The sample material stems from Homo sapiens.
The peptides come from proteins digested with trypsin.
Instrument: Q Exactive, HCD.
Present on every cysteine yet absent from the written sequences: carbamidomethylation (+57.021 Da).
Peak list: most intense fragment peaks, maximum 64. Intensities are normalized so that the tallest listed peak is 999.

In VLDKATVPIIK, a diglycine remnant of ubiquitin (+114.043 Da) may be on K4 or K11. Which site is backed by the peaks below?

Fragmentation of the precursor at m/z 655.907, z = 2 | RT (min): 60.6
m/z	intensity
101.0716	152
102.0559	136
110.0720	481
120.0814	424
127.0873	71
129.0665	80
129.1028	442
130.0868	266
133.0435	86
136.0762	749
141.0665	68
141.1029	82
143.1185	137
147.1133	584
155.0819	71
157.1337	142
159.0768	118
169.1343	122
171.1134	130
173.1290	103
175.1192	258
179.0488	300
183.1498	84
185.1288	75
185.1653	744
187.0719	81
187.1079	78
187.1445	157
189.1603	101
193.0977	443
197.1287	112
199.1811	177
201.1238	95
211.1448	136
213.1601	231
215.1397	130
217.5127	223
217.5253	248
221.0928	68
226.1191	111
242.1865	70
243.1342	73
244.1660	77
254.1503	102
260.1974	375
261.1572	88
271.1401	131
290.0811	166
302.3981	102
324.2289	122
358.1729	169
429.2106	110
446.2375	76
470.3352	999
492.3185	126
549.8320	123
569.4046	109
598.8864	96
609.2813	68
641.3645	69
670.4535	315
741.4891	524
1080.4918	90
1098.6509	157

The modified site is K4, giving VLDK(+114.04)ATVPIIK. Judged by y1 at 147.1133, y4 at 470.3352 and y7 at 741.4891, the fit is to K4 and not to K11.

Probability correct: 0.99
Peak identities:
  129.1028 y1-H2O
  130.0868 y1-NH3
  147.1133 y1
  185.1653 a2
  213.1601 b2
  242.1865 y2-H2O
  260.1974 y2
  324.2289 internal-PII
  429.2106 internal-DK(+114.04)A
  470.3352 y4
  492.3185 y8++
  549.8320 y9++
  569.4046 y5
  641.3645 b5
  670.4535 y6
  741.4891 y7
  1098.6509 y9